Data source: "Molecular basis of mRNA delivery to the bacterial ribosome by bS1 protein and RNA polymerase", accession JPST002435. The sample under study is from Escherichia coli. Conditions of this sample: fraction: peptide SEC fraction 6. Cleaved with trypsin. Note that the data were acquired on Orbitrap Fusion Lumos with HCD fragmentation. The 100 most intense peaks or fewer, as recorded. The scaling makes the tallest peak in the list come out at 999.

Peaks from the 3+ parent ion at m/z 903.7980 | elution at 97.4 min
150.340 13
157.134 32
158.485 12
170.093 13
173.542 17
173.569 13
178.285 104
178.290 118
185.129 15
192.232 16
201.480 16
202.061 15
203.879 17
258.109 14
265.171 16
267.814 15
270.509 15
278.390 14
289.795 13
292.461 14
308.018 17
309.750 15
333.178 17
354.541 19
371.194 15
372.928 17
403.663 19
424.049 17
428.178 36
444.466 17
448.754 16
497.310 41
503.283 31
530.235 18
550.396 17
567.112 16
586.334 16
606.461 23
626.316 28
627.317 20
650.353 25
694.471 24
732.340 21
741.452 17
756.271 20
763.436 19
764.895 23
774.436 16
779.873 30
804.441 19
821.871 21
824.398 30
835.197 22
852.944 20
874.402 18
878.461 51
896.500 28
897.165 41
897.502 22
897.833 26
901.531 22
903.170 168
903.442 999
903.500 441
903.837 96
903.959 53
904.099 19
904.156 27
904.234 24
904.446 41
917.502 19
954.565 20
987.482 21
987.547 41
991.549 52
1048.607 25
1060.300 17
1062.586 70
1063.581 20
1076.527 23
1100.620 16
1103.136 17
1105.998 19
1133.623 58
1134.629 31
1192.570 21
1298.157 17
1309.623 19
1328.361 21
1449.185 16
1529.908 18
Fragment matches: 333.178 (y3); 503.283 (y5); 650.353 (y6); 763.436 (y7); 878.461 (y8); 991.549 (y9); 1062.586 (y10); 1133.623 (y11); 852.944 (y18++); 185.129 (b2); 371.194 (b4); 1076.527 (b11); 874.402 (b9-H2O); 987.482 (b10-H2O); 157.134 (a2); 1063.581 (y10 M+1); 1134.629 (y11 M+1)
Assignment: AIADSEAFSIAGGGDTLAAIDLFGIADK (90%)
Elemental formula: C120H189N29O42; Precursor mass error: +6.5 ppm; Explained intensity: 13%; Backbone bonds with an ion: 12 of 27; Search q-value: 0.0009; Protein match: Phosphoglycerate kinase (pgk, Q8XD03); Protein's organism: Escherichia coli; Neutral mass: 2708.372 Da; Peptide ends: one end was not made by the enzyme; Order taken from the database: A1-I2, A3-D4, S5-I10, G12-L17, G24-I25, A26-K28